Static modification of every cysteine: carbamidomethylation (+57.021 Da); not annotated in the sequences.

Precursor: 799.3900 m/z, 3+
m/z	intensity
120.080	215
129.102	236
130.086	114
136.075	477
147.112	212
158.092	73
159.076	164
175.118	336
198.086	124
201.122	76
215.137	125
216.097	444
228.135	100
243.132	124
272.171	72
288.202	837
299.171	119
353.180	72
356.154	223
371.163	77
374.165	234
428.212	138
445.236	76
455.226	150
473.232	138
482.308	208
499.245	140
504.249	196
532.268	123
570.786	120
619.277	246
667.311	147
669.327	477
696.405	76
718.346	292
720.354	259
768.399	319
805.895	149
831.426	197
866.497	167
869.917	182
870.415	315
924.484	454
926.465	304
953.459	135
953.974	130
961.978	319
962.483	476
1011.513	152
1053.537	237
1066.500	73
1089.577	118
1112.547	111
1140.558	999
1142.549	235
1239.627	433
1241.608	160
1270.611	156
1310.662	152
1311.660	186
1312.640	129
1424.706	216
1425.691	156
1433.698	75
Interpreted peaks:
y1	175.12
y2	288.20
y4	532.27
y5	669.33
y6	768.40
y8	924.48
y9	1053.54
y10	1140.56
y10^2	570.79
y11	1239.63
y12	1310.66
y13	1424.71
y16^2	869.92
y17^2	926.47
y18^2	961.98
y19^2	1011.51
b2	159.08
b4	374.17
b5	473.23
y1-17	158.09
b4-18	356.15
b5-18	455.23
b10-18	953.46
a5	445.24
int SQ-18	198.09
int LE-28	215.14
int SQ	216.10
int QV	228.14
int LE	243.13
int QVA	299.17
int NANA	371.16
int ALEN	428.21
y16^2 isotope	870.42
y18^2 isotope	962.48
y12 isotope	1311.66
Possible identities:
* ASSQVALENANAVSEGVVHEDLR via the M+1 peak (confidence 0.80)
* ASSQVALEN[+0.9840]ANAVSEGVVHEDLR (confidence 0.05)
From protein: Nucleolar protein 56 (NOP56, O00567)
Taxon: Homo sapiens

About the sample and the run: Organism of origin: Homo sapiens. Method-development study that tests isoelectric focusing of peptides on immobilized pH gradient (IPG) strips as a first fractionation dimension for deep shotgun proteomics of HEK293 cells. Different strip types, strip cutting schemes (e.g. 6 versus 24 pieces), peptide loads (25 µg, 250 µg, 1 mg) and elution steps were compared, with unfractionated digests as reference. Sample details: run type: fraction series; strain: HEK293; material: cells; dose: 1 mg peptide; fraction: 02. Ions fragmented via HCD.